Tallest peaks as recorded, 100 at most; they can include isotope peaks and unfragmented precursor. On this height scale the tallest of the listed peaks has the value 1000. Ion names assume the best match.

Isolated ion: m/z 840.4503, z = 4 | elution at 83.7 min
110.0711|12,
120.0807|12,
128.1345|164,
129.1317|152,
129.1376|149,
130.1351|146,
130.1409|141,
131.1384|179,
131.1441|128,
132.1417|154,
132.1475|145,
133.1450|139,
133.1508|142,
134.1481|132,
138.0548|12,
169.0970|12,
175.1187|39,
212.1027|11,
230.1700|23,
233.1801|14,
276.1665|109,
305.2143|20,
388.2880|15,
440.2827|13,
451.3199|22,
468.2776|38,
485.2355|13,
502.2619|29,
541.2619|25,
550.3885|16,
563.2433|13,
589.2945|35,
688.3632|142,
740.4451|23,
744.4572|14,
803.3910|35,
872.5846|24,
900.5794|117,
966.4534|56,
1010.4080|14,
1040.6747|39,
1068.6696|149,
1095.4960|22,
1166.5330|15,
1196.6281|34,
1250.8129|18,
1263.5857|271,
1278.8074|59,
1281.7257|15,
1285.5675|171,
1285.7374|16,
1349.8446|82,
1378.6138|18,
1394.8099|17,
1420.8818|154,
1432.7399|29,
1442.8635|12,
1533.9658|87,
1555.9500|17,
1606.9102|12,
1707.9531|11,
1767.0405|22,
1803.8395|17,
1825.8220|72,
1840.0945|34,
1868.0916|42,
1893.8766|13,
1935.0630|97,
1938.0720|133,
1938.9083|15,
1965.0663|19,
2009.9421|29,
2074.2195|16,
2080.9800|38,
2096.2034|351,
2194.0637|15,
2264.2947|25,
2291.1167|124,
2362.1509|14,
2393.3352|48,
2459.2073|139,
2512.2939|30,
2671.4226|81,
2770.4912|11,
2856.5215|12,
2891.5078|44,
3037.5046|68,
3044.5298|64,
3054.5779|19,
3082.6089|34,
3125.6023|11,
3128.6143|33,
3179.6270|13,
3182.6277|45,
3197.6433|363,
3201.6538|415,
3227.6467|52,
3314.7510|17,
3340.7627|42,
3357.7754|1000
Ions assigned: none made
First choice: none found

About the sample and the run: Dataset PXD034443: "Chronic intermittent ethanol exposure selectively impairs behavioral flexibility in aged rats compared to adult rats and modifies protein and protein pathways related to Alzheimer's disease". Biological source: Rattus norvegicus. Recorded for this sample: material: hippocampus; time: aged (70 weeks old at start); tmt mix: ethanol gavage and water gavage rats; fraction: 8. The digest was prepared with trypsin. Data acquired on Q Exactive HF.